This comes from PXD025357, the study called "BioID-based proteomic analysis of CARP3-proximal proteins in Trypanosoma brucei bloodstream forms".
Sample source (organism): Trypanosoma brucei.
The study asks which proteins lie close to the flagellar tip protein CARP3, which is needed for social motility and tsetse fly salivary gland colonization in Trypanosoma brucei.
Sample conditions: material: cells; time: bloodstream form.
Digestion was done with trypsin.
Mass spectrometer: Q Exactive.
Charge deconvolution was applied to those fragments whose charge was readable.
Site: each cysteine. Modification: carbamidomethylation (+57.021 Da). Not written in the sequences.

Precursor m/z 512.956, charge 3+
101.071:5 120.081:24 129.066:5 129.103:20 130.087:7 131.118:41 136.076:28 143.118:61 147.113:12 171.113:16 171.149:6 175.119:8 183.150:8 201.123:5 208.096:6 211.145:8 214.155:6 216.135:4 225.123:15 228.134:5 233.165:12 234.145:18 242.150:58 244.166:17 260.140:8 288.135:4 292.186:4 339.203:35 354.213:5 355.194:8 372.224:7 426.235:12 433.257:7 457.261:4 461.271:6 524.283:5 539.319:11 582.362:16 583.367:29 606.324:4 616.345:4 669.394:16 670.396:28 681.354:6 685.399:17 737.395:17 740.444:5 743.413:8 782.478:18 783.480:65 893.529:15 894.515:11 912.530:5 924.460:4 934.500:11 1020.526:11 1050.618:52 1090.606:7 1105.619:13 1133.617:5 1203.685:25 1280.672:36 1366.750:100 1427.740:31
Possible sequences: {"AVYLRPGVGYGGLSK": "very high"}
Chemical formula: C71H113N19O19
Theoretical neutral mass: 1535.8460 Da
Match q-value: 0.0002
Taxon: Trypanosoma brucei
Observed mass: 1535.846 Da
Order taken from the database: A1-V2, P6-V8, G9-Y10, G12-L13
Annotation: 1366.75 (y13), 143.12 (a2), 136.08 (imm(Y)), 1203.69 (y12), 129.10 (y1-H2O), 234.15 (y2), 171.11 (b2), 1105.62 (a11), 147.11 (y1), 934.50 (y10), 1090.61 (y11), 433.26 (internal YLR), 130.09 (y1-NH3), 461.27 (y5), 681.35 (y7), 1133.62 (b11), 228.13 (internal GGL), 216.14 (y2-H2O), 606.32 (y6-H2O)